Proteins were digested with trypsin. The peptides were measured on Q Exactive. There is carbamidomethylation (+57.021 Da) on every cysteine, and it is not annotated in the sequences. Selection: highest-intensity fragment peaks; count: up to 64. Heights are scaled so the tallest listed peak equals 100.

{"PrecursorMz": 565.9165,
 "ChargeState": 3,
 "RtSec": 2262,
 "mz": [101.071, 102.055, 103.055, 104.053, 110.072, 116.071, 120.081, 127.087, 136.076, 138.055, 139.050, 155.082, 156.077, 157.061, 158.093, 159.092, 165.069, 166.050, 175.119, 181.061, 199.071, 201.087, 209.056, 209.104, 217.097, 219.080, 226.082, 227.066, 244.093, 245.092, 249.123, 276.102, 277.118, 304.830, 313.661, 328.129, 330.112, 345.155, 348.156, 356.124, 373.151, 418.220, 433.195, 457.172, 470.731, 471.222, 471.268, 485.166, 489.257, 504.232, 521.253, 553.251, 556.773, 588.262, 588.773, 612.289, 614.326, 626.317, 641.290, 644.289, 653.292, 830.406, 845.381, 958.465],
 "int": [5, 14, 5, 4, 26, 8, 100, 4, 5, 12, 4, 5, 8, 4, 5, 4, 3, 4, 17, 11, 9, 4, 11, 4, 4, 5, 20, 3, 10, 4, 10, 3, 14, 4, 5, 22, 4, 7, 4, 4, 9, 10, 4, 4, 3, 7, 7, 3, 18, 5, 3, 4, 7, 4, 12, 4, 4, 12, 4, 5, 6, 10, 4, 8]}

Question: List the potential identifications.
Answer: ENFEAM[Oxidation]QGFHAGWR
Conf.: secure, 99%
Other candidates: none close

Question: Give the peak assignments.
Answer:
- immonium F, 120.081
- immonium H, 110.072
- b(2)-H2O+, 226.082
- y(4)+, 489.257
- y(1)+, 175.119
- a(1)+, 102.055
- internal FE, 277.118
- y(10)++, 588.773
- y(5)+, 626.317
- b(2)+, 244.093
- y(3)+, 418.220
- internal FE-CO, 249.123
- y(7)+, 830.406
- b(3)-H2O+, 373.151
- y(8)+, 958.465
- y(8)-NH3++, 471.222
- y(10)-CH4SO++, 556.773
- y(11)++, 653.292
- y(5)++, 313.661
- internal AM[Oxidation], 219.080
- immonium Q, 101.071
- y(11)-H2O++, 644.289
- y(1)-NH3+, 158.093
- internal FEA, 348.156
- y(9)++, 553.251
- internal HA, 209.104
- internal EA, 201.087
- immonium W, 159.092
- immonium M, 104.053
- b(2)-NH3+, 227.066
- internal M[Oxidation]Q, 276.102
- y(9)-CH4SO++, 521.253

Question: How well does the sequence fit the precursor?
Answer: From the calculated m/z, 565.9159, an error of +1.0 ppm follows.

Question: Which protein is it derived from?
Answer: Lactaldehyde dehydrogenase (aldA, P25553), residues 440 to 453.